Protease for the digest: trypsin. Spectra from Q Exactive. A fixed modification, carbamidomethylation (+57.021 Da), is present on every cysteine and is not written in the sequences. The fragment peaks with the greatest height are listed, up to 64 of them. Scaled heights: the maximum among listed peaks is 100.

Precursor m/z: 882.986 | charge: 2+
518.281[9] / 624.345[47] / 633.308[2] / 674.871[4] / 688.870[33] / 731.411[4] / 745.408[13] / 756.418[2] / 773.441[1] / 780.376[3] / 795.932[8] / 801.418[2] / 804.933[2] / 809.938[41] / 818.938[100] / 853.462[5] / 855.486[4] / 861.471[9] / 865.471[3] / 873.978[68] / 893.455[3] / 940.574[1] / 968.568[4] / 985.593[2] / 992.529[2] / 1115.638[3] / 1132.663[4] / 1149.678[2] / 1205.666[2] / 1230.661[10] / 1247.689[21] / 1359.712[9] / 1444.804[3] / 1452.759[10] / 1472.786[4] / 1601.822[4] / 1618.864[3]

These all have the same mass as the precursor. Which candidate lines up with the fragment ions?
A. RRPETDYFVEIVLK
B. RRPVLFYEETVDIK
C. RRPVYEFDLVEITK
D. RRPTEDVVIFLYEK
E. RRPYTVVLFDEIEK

The answer is E. Matching b and y ions: 4 for A, 4 for B, 4 for C, 5 for D and 16 for E.

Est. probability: 99%
Labelled peaks: y4 = 518.281 | b10++ = 624.345 | y5 = 633.308 | b11++ = 688.870 | b12++ = 745.408 | b6-NH3 = 756.418 | b6 = 773.441 | y6 = 780.376 | y13-H2O++ = 795.932 | b13-NH3++ = 801.418 | y13++ = 804.933 | b13++ = 809.938 | b7-NH3 = 855.486 | parent-H2O++ = 873.978 | y7 = 893.455 | b8-NH3 = 968.568 | b8 = 985.593 | y8 = 992.529 | b9-NH3 = 1115.638 | b9 = 1132.663 | b10-NH3 = 1230.661 | b10 = 1247.689 | b11-NH3 = 1359.712 | y12 = 1452.759 | b12-NH3 = 1472.786 | b13-NH3 = 1601.822 | b13 = 1618.864